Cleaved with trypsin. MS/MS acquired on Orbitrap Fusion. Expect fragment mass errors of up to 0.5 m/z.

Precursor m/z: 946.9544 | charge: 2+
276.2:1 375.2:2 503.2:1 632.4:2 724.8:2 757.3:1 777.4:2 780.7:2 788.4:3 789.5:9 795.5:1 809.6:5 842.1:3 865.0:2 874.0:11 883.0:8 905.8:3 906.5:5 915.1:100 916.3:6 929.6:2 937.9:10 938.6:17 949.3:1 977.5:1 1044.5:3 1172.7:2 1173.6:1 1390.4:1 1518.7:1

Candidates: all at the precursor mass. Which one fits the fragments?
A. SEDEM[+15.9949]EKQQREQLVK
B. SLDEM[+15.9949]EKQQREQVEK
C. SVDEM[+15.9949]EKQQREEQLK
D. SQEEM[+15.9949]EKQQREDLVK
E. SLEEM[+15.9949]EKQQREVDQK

Select B (SLDEM[+15.9949]EKQQREQVEK). Matches (b and y ions) = 2 for A, 15 for B, 1 for C, 1 for D and 2 for E.

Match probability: 99%
Ion assignments: 276.2 (y2), 375.2 (y3), 724.8 (y11++), 788.4 (y6), 789.5 (y12++), 809.6 (b13++), 865.0 (b14-H2O++), 874.0 (b14++), 937.9 (precursor-H2O++), 977.5 (b8), 1044.5 (y8), 1172.7 (y9), 1173.6 (y9 isotope), 1518.7 (b12)